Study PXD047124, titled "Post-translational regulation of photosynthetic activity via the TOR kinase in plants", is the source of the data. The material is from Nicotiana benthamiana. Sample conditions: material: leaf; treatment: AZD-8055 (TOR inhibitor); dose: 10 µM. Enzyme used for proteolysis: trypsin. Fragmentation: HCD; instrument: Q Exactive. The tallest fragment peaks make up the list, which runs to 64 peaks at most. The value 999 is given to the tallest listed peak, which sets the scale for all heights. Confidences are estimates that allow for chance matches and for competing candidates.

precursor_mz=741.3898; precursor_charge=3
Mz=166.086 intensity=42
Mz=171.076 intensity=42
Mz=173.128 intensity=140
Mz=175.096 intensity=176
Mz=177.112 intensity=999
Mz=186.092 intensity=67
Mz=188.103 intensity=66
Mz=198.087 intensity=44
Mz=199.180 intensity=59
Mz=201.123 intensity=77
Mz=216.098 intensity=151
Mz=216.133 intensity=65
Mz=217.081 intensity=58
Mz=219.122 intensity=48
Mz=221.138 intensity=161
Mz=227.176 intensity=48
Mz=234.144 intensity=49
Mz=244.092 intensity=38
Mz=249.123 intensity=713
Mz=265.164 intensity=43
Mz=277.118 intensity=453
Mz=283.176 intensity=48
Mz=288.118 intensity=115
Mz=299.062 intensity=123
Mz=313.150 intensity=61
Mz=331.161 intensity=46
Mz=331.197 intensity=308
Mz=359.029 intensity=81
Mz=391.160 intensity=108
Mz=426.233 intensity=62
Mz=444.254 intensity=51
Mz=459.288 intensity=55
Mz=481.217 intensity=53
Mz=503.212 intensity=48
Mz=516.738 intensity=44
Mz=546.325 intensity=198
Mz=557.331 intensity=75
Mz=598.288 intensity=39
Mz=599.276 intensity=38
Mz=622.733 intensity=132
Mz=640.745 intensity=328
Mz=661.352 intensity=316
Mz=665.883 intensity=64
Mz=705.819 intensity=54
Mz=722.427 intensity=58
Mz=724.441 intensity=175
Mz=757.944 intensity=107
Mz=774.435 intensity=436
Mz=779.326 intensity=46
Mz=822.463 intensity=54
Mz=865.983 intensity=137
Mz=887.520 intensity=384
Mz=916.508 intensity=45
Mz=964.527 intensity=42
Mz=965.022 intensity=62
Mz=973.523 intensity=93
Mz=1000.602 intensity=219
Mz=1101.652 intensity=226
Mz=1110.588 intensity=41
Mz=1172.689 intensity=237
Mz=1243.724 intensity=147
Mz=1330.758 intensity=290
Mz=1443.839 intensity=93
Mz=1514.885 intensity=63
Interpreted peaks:
173.128	LS-CO internal
188.103	NT-CO internal
198.087	NT-H2O internal
199.180	LL-CO internal
201.123	LS internal
216.098	NT internal
216.133	y2-H2O
217.081	SE internal
227.176	LL internal
234.144	y2
244.092	EN internal
249.123	a2
277.118	b2
288.118	SEA internal
313.150	DSK-H2O internal
331.161	DSK internal
331.197	y3
391.160	b3
459.288	y4
546.325	y5
661.352	y6
665.883	y13 2+
722.427	y14 2+
757.944	y15 2+
774.435	y7
779.326	b7
822.463	y16 2+
865.983	y17 2+
887.520	y8
916.508	y18 2+
964.527	y19-H2O 2+
965.022	y19-NH3 2+
973.523	y19 2+
1000.602	y9
1101.652	y10
1172.689	y11
1243.724	y12
1330.758	y13
1443.839	y14
1514.885	y15
Potential peptides:
  FENTSEALSAATLLIDSKPSK (confidence 0.99)
Modifications: none
Calculated monoisotopic mass: 2221.1478 Da
Cleavages seen: 18 of 20
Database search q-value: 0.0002
Measured neutral mass: 2221.148 Da
Order not fixed by the main ion series: F1-E2, S20-K21